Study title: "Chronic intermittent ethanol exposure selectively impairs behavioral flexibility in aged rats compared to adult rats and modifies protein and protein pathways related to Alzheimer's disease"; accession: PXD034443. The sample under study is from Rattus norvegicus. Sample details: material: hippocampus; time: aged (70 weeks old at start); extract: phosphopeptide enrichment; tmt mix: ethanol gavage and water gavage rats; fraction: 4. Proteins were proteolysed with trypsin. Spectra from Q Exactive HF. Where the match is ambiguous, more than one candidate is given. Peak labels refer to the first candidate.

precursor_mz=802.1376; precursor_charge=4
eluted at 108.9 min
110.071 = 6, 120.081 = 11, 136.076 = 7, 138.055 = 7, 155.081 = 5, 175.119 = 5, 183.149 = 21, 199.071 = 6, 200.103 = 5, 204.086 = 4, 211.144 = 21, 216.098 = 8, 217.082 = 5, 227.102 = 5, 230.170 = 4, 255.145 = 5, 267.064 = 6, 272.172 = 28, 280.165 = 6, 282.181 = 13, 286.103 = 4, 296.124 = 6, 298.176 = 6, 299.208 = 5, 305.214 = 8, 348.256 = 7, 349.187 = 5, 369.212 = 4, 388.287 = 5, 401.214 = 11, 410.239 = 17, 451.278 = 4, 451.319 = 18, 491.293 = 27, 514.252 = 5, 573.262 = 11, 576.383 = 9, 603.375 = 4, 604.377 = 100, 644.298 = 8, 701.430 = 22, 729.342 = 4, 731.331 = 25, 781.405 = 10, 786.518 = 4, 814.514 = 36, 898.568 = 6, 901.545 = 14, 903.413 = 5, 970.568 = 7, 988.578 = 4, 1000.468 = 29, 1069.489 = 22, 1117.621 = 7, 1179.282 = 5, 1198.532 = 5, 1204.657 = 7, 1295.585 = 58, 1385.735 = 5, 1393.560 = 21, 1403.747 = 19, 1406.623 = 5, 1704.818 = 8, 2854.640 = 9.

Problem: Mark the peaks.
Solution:
175.119: y1
272.172: y2
401.214: y3
573.262: y5
644.298: y6
731.331: y7
903.413: y9
1000.468: y10
1393.560: y13
491.293: b1
604.377: b2
701.430: b3
814.514: b4
901.545: b5
988.578: b6
1117.621: b7
1204.657: b8
1403.747: b10
255.145: y2-NH3
1069.489: y11-H3PO4
1198.532: y12-H3PO4
1295.585: y13-H3PO4
1704.818: y17-H3PO4
970.568: b6-H2O
1385.735: b10-H2O
576.383: a2
786.518: a4
183.149: int. IP-CO
199.071: int. SE-H2O
200.103: int. QA
211.144: int. IP
216.098: int. SQ
217.082: int. SE
227.102: int. PE
280.165: int. PLS-H2O
282.181: int. APL
298.176: int. PLS
410.239: int. QAPL
514.252: int. PLSSE
305.214: intact tag

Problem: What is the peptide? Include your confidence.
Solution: [+304.2071]-WIPLSSESQAPLAQPES[+79.9663]PTASAGDEPR
Posterior probability: 0.99